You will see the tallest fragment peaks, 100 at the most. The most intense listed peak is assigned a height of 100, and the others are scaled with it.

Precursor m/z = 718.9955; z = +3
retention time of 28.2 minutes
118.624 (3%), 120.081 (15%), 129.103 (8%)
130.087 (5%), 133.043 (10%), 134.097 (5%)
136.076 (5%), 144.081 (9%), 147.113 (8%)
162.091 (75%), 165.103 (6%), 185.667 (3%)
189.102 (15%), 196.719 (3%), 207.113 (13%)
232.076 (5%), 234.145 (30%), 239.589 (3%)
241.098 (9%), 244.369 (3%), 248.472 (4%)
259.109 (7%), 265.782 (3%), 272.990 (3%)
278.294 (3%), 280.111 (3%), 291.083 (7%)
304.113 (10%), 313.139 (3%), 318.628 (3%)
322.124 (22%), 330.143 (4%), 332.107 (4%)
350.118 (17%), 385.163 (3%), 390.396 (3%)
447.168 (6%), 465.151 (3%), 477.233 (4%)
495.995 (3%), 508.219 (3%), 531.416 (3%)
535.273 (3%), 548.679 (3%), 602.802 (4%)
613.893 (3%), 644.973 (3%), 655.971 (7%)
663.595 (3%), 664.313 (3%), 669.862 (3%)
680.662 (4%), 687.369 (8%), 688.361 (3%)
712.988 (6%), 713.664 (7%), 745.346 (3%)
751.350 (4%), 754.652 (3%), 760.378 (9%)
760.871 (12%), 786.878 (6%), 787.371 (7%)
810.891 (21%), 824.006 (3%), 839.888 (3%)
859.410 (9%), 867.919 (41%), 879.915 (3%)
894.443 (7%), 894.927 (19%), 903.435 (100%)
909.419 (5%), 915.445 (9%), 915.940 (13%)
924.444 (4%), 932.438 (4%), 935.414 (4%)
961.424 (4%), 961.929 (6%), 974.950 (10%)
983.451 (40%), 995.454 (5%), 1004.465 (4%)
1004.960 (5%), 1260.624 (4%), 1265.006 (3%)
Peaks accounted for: 147.11 y1, 234.15 y2, 477.23 y5, 687.37 y7, 1260.62 y11, 760.38 y13++, 810.89 y14++, 867.92 y15++, 903.44 y16++, 983.45 y17++, 655.97 y17+++, 350.12 b2, 839.89 b13++, 961.42 b16++, 129.10 y1-H2O, 130.09 y1-NH3, 859.41 y15-NH3++, 894.44 y16-H2O++, 894.93 y16-NH3++, 974.95 y17-NH3++, 332.11 b2-H2O, 162.09 a1, 322.12 a2, 712.99 p-H2O+++, 232.08 int C(+57.02)A, 447.17 int C(+57.02)ANT, 120.08 imm(F), 133.04 imm(C(cam)), 961.93 b16++ M+1
Putative peptide: (+42.01)-FC(+57.02)ANTC(+57.02)VEC(+57.02)RKPIGADSK
Estimated probability: 0.99
Mods: acetylation on the N-terminus, carbamidomethylation on C2, carbamidomethylation on C6 and carbamidomethylation on C9 | Formula: C88H143N27O30S3 | Calculated mass: 2153.9656 Da | Precursor error: -0.4 ppm | Cleavages seen: 10 of 17 | Taxon: Homo sapiens

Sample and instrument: The sample comes from Homo sapiens. Enzyme used for proteolysis: trypsin. Fragmentation was done with HCD.